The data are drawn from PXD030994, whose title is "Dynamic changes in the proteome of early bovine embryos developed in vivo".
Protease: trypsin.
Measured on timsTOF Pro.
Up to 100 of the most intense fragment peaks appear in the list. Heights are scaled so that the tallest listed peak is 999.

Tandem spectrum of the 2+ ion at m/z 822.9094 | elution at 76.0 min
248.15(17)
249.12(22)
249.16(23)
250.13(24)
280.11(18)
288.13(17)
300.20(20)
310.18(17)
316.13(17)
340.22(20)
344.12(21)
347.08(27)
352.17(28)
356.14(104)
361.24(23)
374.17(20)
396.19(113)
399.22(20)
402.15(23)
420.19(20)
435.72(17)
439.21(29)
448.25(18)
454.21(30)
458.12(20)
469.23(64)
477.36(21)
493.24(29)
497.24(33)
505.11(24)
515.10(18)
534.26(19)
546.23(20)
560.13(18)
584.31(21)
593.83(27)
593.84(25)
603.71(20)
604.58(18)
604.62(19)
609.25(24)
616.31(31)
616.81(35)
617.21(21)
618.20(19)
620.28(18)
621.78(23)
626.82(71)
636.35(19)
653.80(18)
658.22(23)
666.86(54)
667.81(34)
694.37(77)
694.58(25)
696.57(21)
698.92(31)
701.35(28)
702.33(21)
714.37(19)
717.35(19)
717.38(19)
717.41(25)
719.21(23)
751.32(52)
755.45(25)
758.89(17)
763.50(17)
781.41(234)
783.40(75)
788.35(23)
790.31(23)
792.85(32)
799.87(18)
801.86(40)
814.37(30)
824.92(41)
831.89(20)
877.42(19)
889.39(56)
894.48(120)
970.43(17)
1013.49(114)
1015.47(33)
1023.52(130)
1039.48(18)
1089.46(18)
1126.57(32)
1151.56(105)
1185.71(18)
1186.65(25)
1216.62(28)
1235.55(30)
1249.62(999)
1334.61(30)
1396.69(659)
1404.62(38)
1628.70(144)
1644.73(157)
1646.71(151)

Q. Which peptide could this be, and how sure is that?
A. TFFPEEISSM[Oxidation]VLTK [0.99]

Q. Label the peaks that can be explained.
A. 248.15 y(2), 249.12 b(2), 356.14 internal PEE, 361.24 y(3), 374.17 internal FPE, 396.19 b(3), 469.23 internal PEEI, 493.24 b(4), 616.31 y(11)-H2O++, 694.37 y(6), 717.41 y(7)-CH4SO, 751.32 b(6), 781.41 y(7), 894.48 y(8), 1023.52 y(9), 1249.62 y(11), 1396.69 y(12)

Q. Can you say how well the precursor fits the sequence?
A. The theoretical m/z is 822.9131, which gives an error of -4.5 ppm.

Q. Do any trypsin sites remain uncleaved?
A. Zero.

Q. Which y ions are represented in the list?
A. y2, y3, y6, y7, y8, y9, y11 and y12.